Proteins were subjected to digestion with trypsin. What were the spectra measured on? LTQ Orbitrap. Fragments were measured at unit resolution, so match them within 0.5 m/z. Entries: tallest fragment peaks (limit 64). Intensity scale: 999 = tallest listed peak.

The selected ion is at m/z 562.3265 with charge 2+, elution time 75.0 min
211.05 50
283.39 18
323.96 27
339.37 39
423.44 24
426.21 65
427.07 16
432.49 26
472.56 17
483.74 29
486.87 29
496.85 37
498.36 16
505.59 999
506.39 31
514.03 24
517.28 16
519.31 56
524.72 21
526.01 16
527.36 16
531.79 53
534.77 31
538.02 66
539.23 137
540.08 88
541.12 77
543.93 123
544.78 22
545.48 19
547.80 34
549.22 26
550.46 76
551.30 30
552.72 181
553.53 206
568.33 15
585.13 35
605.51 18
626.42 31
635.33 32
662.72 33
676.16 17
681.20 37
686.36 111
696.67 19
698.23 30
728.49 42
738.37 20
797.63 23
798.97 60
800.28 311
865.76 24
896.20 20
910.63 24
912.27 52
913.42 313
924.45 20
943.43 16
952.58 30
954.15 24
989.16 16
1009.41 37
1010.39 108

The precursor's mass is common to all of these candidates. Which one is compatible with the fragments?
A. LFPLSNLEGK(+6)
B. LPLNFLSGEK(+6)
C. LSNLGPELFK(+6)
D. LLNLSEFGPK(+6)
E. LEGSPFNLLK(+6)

Option B, LPLNFLSGEK(+6). Matched b and y ions: 5 for A, 12 for B, 3 for C, 3 for D and 2 for E.

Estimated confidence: firm, 99%
Annotated peaks: y9^2 at 505.59 | y8 at 913.42 | y7 at 800.28 | parent-H2O^2 at 553.53 | y5 at 539.23 | y6 at 686.36 | y9 at 1010.39 | y4 at 426.21 | b2 at 211.05 | b5 at 585.13 | b6 at 698.23 | y4 isotope at 427.07